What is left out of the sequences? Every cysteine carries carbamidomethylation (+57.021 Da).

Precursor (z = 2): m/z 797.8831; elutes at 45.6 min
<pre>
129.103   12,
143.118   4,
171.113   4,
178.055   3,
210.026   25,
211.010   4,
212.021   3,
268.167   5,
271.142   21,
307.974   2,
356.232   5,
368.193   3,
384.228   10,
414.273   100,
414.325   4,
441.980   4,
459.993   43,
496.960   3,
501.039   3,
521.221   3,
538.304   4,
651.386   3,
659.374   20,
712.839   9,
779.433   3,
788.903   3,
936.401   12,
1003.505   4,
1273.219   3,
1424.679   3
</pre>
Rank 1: AVEDDKYDPEASKK [about even, 60%]
Neutral mass: 1593.752 Da
Matched peaks:
659.374: y6
129.103: y1-H2O
936.401: b8
712.839: y12++
171.113: b2
143.118: a2
1424.679: y12

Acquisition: Digestion of the proteins employed trypsin. Acquisition was done on Q Exactive.